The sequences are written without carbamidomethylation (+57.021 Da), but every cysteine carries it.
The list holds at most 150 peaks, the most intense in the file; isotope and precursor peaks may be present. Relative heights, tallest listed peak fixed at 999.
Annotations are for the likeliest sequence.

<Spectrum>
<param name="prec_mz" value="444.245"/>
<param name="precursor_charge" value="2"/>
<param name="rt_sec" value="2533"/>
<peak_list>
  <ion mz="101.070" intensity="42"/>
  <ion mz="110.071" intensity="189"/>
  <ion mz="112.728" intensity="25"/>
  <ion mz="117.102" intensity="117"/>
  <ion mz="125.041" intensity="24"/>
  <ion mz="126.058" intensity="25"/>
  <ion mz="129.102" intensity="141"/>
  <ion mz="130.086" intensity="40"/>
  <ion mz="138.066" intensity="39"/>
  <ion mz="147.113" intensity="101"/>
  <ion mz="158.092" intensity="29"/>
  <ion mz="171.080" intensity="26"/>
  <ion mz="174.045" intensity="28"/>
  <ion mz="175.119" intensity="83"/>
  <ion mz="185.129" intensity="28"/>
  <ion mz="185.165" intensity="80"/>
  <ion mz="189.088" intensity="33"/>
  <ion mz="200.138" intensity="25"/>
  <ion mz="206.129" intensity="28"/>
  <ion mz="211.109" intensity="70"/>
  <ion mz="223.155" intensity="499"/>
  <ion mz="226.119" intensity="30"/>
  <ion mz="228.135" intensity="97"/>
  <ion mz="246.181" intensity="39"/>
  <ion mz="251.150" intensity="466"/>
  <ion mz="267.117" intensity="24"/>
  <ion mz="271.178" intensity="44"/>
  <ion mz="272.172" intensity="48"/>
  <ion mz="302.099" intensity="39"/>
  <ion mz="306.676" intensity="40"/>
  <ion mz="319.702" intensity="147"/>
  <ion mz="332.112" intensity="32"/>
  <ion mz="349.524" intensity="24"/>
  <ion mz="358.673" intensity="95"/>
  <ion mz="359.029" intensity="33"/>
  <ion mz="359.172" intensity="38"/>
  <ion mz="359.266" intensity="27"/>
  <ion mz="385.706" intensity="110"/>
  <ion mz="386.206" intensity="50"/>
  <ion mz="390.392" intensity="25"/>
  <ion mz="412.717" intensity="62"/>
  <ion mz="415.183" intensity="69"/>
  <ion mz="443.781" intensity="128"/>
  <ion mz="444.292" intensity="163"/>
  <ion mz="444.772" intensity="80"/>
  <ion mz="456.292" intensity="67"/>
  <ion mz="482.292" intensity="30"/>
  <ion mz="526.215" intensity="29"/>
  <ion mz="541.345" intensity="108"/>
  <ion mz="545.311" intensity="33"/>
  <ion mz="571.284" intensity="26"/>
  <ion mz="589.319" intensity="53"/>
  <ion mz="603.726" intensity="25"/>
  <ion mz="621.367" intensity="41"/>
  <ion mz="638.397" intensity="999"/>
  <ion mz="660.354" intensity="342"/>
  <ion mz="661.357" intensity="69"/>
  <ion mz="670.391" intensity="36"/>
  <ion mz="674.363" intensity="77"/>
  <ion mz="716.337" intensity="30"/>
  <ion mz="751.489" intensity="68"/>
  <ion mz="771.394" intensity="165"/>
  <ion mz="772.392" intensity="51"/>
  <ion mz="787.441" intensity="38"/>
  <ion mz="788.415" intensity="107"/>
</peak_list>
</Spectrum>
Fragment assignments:
147.11,y(1) +K
246.18,y(2) +V
359.27,y(3) +L
589.32,y(5) +DD
660.35,y(6) +A
788.42,y(7) +Q
228.14,b(2) +VQ
129.10,y(1)-H2O
130.09,y(1)-NH3
771.39,y(7)-NH3
385.71,y(7)-H2O²⁺
211.11,b(2)-NH3
200.14,a(2)
271.18,a(3)
302.10,internal-ADD
415.18,internal-ADDL
101.07,imm. Q
386.21,y(7)-H2O²⁺ iso1
661.36,y(6) iso1
772.39,y(7)-NH3 iso1
First choice: VQADDLVK
Estimated confidence: confident, 99%
Chemical formula: C38H66N10O14
Theoretical neutral mass: 886.4760 Da
Intensity explained: 28%
Backbone bonds with an ion: 6 of 7
Measured neutral mass: 886.475 Da
Residues whose order the peaks leave open: none

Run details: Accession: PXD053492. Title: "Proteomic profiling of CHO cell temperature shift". The analysed material came from Cricetulus griseus. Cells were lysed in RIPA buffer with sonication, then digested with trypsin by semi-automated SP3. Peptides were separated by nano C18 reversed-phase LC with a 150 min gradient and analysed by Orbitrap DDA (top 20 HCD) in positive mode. Experimental condition: strain: CHO-K1 (monoclonal antibody producing); material: cells; medium: SFM-II; treatment: 37 °C (no shift). The protease used was trypsin. Run on Orbitrap Eclipse, fragmented with HCD.